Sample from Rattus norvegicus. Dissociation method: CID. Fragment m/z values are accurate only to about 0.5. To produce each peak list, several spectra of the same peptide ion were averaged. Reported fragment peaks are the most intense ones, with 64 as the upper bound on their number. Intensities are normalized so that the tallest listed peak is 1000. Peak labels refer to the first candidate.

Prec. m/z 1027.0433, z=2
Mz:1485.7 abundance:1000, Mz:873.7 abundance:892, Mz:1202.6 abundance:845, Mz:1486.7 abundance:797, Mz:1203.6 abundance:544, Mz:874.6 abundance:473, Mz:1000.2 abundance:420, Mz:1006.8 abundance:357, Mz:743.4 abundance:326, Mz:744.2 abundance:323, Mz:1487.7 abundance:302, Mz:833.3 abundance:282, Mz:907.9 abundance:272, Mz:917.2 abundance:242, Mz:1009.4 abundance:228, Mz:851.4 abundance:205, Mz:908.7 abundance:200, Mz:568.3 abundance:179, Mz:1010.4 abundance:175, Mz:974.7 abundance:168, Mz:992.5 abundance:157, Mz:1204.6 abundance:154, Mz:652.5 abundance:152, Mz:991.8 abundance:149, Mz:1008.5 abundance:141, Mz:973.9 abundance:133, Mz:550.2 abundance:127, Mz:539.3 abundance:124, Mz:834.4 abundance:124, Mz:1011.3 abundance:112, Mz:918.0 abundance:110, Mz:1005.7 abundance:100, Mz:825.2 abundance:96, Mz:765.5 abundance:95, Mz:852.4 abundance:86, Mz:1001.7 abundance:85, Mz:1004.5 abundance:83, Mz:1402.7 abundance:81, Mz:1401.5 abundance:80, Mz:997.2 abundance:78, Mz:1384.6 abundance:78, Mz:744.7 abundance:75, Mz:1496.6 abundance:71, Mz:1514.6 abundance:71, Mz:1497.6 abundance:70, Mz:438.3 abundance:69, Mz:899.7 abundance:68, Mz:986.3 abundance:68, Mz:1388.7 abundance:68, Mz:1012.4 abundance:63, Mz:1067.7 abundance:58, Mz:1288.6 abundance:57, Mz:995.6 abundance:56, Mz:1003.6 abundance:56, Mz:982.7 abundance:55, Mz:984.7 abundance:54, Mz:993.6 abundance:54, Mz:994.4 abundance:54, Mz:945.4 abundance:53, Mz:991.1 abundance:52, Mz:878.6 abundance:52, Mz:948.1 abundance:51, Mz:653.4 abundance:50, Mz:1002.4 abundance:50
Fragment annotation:
ion	m/z
y12	1485.7
y14++	873.7
y10	1202.6
y12 isotope	1486.7
y10 isotope	1203.6
y12++	743.4
b7-H2O	833.3
y15++	917.2
b7	851.4
b5	568.3
y8	992.5
y5	652.5
b5-H2O	550.2
y4	539.3
b7-H2O isotope	834.4
y13++	825.2
y6	765.5
b7 isotope	852.4
b12 isotope	1402.7
b12	1401.5
b12-NH3	1384.6
b13-H2O	1496.6
b13	1514.6
b13-H2O isotope	1497.6
y3	438.3
y11	1388.7
b11	1288.6
y8 isotope	993.6
y16++	945.4
y7	878.6
y5 isotope	653.4
Peptide: YGSPYPWPLNLILTYQK, probability 0.99
PTMs: none; Elemental formula: C101H145N21O25; Intensity explained: 60%; Bonds covered: 13 of 16; Stretches of unproven order: P8-L9, Y15-K17